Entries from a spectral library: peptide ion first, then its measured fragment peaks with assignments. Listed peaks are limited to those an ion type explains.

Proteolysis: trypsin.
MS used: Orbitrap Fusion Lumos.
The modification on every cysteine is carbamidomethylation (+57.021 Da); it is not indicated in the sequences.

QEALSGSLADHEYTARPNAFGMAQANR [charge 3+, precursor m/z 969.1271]
(2464.14 1000) "y23"
(967.45 843) "y17 2+"
(2377.11 340) "y22"
(2119.96 338) "y19"
(2648.27 298) "y25"
(2048.93 236) "y18"
(2577.23 216) "y24"
(1667.81 205) "y15"
(329.14 173) "b3"
(2233.06 165) "y20"
(1796.85 151) "y16"
(258.11 144) "b2"
(1915.87 137) "y17-H2O"
(1176.55 123) "y11"
(311.13 107) "b3-H2O"
(2359.10 96) "y22-H2O"
(1160.56 95) "y21 2+"
(2447.10 89) "y23-NH3"
(240.10 81) "b2-H2O"
(312.12 72) "b3-NH3"
(241.08 62) "b2-NH3"
(230.11 60) "a2"
(212.10 55) "int PN"
(1504.74 53) "y14"
(175.12 53) "y1"
(424.22 52) "b4-H2O"
(512.24 36) "b5-NH3"
(1223.56 33) "y23-H2O 2+"
(425.20 26) "b4-NH3"
(1051.98 24) "y19-NH3 2+"
(1016.47 20) "y18-NH3 2+"
(894.43 20) "y8"
(1389.15 20) "y26 2+"
(1159.54 19) "y11-NH3"
(267.11 18) "int HE"
(954.44 17) "b10-H2O"
(272.13 16) "y2-NH3"
(201.12 16) "int LS"
(110.07 15) "H immonium"
(101.07 15) "a1"
(253.09 13) "int DH"
(559.29 13) "y5"
(442.23 13) "b4"
(201.09 13) "int EA"
Match confidence: 0.99

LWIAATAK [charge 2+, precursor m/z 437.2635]
(574.35 1000) "y6"
(272.18 591) "a2"
(461.27 453) "y5"
(300.17 318) "b2"
(201.12 278) "y2-NH3"
(319.20 268) "y3"
(147.11 224) "y1"
(159.09 202) "W immonium"
(390.23 190) "y4"
(218.15 186) "y2"
(129.10 158) "y1-H2O"
(760.43 152) "y7"
(185.13 104) "int IA"
(130.09 100) "y1-NH3"
(226.12 84) "int AAT-H2O"
(256.16 82) "int IAA"
(244.13 74) "int AAT"
(372.22 66) "y4-H2O"
(357.21 59) "int IAAT"
(315.17 59) "int AATA"
(200.14 57) "y2-H2O"
(556.34 53) "y6-H2O"
(443.26 48) "y5-H2O"
(157.13 46) "int IA-CO"
(173.09 38) "int AT"
(557.33 27) "y6-NH3"
(145.10 17) "int AT-CO"
Match confidence: 0.99

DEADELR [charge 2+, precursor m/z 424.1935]
(603.31 1000) "y5"
(217.08 749) "a2"
(288.20 436) "y2"
(532.27 406) "y4"
(417.25 388) "y3"
(245.08 359) "b2"
(175.12 310) "y1"
(102.05 151) "E immonium"
(316.11 90) "b3"
(271.18 79) "y2-NH3"
(158.09 68) "y1-NH3"
(399.23 62) "y3-H2O"
(187.07 45) "int AD"
(714.34 36) "y6-H2O"
(515.24 27) "y4-NH3"
(586.28 26) "y5-NH3"
(227.07 25) "b2-H2O"
(112.09 15) "R-NH3 immonium"
(732.35 14) "y6"
(159.08 14) "int AD-CO"
(514.26 13) "y4-H2O"
Match confidence: 0.99